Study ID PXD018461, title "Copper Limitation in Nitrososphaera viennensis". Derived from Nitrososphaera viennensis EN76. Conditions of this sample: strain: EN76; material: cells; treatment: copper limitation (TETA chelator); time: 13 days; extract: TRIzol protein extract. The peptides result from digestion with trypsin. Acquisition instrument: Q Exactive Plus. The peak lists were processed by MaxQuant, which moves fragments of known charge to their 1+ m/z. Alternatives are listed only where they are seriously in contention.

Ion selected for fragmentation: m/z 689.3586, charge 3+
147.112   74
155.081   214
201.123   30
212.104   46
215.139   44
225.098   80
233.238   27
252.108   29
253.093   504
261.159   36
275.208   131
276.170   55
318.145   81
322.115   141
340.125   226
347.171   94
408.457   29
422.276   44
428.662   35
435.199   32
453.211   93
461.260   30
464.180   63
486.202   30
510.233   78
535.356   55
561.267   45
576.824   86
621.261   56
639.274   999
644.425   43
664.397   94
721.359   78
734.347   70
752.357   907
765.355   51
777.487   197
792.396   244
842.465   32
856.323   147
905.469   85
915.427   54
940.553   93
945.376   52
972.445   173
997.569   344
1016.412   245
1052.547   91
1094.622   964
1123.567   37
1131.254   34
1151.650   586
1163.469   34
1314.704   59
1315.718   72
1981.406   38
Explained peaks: b6 (639.274); y9 (1094.622); b7 (752.357); y10 (1151.650); b2 (253.093); y8 (997.569); b3 (340.125); int. GP (155.081); y6 (777.487); b9 (972.445); b3-H2O (322.115); y2 (275.208); y5 (664.397); b4 (453.211); y7 (940.553); int. YGP (318.145); a2 (225.098); b5 (510.233); y1 (147.112); y11 13C (1315.718); b7-H2O (734.347); y11 (1314.704); b6-H2O (621.261); int. FK (276.170); y4 (535.356); b8 (915.427); int. GPG (212.104); y3 (422.276); int. LF (261.159); b4-H2O (435.199); int. SL (201.123)
Peptide: DHSLGEIYGPGYLELFKK (prob. 99%)
Mods: none
Molecular formula: C97H144N22O28
Calculated monoisotopic mass: 2065.0520 Da
Matched intensity: 79%
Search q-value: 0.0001
Protein's organism: Nitrososphaera viennensis